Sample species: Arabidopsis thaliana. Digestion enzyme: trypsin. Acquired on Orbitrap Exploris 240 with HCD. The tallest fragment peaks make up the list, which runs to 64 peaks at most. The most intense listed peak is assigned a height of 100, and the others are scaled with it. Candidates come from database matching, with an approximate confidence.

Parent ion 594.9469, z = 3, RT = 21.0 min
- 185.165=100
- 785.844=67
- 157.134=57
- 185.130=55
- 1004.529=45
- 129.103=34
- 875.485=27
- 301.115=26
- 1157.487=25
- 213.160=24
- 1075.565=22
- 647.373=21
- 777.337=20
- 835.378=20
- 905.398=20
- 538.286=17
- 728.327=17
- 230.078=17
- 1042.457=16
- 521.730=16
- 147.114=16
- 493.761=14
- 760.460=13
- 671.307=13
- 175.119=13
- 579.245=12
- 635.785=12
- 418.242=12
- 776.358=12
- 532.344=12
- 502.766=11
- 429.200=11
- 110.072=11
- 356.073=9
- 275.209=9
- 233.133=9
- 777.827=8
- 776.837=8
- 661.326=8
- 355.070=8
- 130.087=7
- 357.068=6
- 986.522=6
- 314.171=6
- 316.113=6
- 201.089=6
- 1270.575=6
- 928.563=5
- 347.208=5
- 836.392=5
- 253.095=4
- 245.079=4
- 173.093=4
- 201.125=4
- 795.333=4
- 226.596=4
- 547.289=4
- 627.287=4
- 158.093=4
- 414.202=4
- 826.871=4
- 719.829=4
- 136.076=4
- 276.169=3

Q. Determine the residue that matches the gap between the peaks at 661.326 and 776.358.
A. Here the gap is 115.032, a match for aspartate (D) with its residue mass of 115.027.

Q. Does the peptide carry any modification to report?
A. Negative.

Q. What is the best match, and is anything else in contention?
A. LVDNAIDHEDNEAATR, probability 99%

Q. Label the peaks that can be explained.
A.
110.072 → imm H
157.134 → int. AI-28
158.093 → y1-17
173.093 → int. AT
175.119 → y1
185.130 → int. AI
185.165 → a2
201.089 → int. EA
213.160 → b2
230.078 → int. DN
245.079 → int. ED
253.095 → int. DH
276.169 → y2
301.115 → int. DNA
347.208 → y3
414.202 → int. DNAI
418.242 → y4
521.730 → y9(2+)
547.289 → y5
579.245 → y10(2+)
635.785 → y11(2+)
661.326 → y6
671.307 → y12(2+)
728.327 → y13(2+)
776.358 → y7
776.837 → y14-18(2+)
777.337 → y14-17(2+)
785.844 → y14(2+)
826.871 → y15-17(2+)
835.378 → y15(2+)
905.398 → y8
1042.457 → y9
1157.487 → y10
1270.575 → y11

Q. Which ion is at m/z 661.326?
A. m/z: 661.326 | Ion: y6 | Description: the last 6 residues (NEAATR), charge 1+

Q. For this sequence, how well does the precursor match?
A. Since the calculated m/z is 594.9466, the error works out to +0.5 ppm.

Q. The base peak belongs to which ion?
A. Peak m/z 185.165 -> a2: the first 2 residues (LV), charge 1+, minus CO.

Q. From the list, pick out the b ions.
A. b2.